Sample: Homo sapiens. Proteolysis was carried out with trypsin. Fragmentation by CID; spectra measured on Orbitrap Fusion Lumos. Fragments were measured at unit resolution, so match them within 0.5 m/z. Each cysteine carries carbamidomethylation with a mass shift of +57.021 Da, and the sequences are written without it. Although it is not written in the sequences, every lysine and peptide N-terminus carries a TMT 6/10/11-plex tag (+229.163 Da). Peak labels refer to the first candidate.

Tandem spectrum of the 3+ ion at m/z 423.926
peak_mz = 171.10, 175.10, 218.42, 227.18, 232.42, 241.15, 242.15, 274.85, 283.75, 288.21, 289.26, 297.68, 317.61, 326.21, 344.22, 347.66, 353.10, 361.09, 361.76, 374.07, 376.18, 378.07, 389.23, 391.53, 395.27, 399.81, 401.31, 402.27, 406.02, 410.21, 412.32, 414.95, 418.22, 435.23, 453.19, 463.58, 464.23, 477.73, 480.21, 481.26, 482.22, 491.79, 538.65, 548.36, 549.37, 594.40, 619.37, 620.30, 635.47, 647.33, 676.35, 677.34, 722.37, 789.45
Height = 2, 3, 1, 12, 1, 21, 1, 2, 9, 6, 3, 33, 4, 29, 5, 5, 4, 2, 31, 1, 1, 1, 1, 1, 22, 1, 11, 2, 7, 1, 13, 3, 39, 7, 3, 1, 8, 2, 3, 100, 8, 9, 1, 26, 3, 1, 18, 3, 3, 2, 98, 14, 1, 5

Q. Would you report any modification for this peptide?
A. No modifications to list.

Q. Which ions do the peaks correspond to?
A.
m/z 175.10: y1
m/z 288.21: y2
m/z 401.31: y3
m/z 548.36: y4
m/z 274.85: y4(2+)
m/z 619.37: y5
m/z 676.35: y6
m/z 789.45: y7
m/z 395.27: y7(2+)
m/z 344.22: b1
m/z 481.26: b2
m/z 241.15: b2(2+)
m/z 297.68: b3(2+)
m/z 326.21: b4(2+)
m/z 722.37: b5
m/z 361.76: b5(2+)
m/z 435.23: b6(2+)
m/z 491.79: b7(2+)
m/z 453.19: a2
m/z 418.22: precursor-H2O(3+)
m/z 402.27: y3 13C
m/z 482.22: b2 13C
m/z 549.37: y4 13C
m/z 620.30: y5 13C
m/z 677.34: y6 13C

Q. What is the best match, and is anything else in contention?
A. NHLGAFLIR
Estimated probability: 0.99
Alternatives: nothing close

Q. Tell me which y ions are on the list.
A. y1, y2, y3, y4, y5, y6 and y7.

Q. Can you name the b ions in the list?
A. b1, b2, b3, b4, b5, b6 and b7.

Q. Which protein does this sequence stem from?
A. GRB2-related adapter protein-like (GRAPL, Q8TC17), residues 78 to 86 (not unique: other genes encoding it, 1).

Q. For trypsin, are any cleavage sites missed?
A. The peptide contains none.